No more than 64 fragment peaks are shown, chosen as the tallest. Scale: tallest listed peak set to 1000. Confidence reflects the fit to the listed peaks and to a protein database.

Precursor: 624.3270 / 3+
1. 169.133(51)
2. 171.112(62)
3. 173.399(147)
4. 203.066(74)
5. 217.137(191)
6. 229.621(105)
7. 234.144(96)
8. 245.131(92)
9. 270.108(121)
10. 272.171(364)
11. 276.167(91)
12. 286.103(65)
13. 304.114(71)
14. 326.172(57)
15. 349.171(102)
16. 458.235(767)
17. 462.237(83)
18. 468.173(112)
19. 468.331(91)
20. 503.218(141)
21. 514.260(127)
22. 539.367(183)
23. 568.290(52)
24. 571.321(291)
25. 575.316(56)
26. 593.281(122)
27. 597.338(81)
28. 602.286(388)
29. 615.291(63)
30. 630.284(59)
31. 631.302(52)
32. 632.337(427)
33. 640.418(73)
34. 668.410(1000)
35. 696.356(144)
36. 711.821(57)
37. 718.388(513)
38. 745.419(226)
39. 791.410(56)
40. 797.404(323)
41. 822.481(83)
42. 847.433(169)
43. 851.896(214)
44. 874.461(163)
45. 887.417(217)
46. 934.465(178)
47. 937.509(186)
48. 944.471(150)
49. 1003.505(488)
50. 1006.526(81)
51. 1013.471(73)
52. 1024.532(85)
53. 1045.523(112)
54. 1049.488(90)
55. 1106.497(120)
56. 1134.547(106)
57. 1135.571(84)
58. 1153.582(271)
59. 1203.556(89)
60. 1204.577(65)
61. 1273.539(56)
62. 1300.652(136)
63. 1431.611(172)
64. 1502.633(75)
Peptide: RVLVAEPGDSEFLPGER
Assignment confidence: 0.99
Mods: none | Elemental formula: C82H131N23O27 | Monoisotopic mass: 1869.9585 Da | Error: +0.4 ppm | Stretches of unproven order: R1-V4, P14-R17
Assigned peaks: b6 = 668.41, y4 = 458.24, y6 = 718.39, y11^2 = 602.29, y5 = 571.32, b11 = 1153.58, b9 = 937.51, b5 = 539.37, y8 = 934.47, y7 = 847.43, b12 = 1300.65, y11-H2O^2 = 593.28, internal-PGD = 270.11, y10 = 1106.50, y4^2 = 229.62, b4 = 468.33, y9 = 1049.49, y11 = 1203.56, b10 = 1024.53, b11-H2O = 1135.57, b8 = 822.48, b10-H2O = 1006.53, internal-DS = 203.07, a6 = 640.42, internal-VA = 171.11, b11-H2O^2 = 568.29

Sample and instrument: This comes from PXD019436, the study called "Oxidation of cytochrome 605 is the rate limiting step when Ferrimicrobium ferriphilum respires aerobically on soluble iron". The sample derives from Ferrimicrobium acidiphilum DSM 19497. Conditions of this sample: run type: fraction series; strain: DSM 19497; material: cells; fraction: basic reverse phase fraction 07. Proteolysis: trypsin. The peptide ions were fragmented by HCD; the mass spectrometer was Orbitrap Fusion.